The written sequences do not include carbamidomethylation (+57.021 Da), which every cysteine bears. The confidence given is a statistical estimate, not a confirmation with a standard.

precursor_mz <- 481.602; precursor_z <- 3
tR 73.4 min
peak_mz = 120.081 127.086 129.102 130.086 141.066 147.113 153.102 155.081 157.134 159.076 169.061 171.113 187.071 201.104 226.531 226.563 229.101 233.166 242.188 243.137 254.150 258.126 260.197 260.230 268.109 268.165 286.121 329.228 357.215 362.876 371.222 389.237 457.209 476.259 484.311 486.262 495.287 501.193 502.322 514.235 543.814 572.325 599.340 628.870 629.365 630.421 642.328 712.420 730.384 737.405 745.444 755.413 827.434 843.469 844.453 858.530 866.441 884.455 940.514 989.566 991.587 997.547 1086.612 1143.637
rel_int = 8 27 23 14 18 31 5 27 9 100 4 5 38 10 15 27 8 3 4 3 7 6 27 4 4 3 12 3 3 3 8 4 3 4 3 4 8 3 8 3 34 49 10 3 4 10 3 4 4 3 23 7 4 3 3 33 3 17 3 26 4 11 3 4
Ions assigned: 127.09 [int GP-CO]; 129.10 [y(1)-H2O]; 130.09 [y(1)-NH3]; 147.11 [y(1)]; 155.08 [int GP]; 159.08 [a(2)]; 169.06 [b(2)-H2O]; 171.11 [int IG]; 187.07 [b(2)]; 201.10 [int PM-CO]; 229.10 [int PM]; 242.19 [y(2)-H2O]; 260.20 [y(2)]; 268.17 [int IGP]; 286.12 [int GPM]; 357.22 [int LDK]; 389.24 [y(3)]; 457.21 [int PMLD]; 484.31 [y(4)-H2O]; 495.29 [y(8)++]; 502.32 [y(4)]; 543.81 [y(9)++]; 572.33 [y(10)++]; 628.87 [y(11)++]; 630.42 [y(5)]; 745.44 [y(6)]; 858.53 [y(7)]; 989.57 [y(8)]; 1086.61 [y(9)]; 1143.64 [y(10)]
Rank 1: DAIGPMLDKLEIK, probability 99%
Elemental formula: C64H111N15O20S | Calculated monoisotopic mass: 1441.7851 Da | Cleavages seen: 11 of 12 | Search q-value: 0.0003

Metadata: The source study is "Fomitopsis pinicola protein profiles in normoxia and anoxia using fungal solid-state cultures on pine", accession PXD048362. Organism of origin: Fomitopsis pinicola. Digestion enzyme: trypsin. Measured on Orbitrap Exploris 480.